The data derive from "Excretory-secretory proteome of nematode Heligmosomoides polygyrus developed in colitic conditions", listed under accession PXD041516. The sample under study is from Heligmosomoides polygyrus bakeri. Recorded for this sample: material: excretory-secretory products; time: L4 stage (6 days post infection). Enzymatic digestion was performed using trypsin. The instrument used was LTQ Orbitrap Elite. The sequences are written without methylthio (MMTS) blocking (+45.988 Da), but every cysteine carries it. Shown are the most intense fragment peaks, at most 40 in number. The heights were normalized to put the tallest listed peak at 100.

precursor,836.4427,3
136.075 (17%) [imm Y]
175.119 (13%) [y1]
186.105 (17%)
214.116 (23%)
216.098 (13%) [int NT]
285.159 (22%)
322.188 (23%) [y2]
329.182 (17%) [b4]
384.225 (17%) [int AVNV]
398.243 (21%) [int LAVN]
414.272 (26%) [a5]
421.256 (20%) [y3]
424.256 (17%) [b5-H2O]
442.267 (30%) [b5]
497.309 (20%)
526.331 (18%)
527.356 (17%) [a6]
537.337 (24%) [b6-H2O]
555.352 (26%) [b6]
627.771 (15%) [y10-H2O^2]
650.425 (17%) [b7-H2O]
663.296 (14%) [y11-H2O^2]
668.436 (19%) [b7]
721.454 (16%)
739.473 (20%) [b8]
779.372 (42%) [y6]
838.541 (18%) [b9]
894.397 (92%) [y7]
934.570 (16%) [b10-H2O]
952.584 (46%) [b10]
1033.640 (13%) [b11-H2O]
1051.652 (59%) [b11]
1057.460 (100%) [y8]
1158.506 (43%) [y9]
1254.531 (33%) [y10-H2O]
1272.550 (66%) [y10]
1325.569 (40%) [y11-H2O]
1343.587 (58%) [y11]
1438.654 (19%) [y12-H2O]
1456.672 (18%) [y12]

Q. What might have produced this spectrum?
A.
  LGTGLLLAVNVLANTYDNEDVFR, 0.99

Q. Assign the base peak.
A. m/z 1057.460, ion y8, the last 8 residues (YDNEDVFR), charge 1+.

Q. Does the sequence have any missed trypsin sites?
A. Zero.

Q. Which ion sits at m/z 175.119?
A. m/z 175.119 corresponds to y1, i.e. the last residue (R), charge 1+.

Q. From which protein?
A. GLOBIN domain-containing protein (HPBE_LOCUS14590, A0A183G0G6), residues 85 to 107.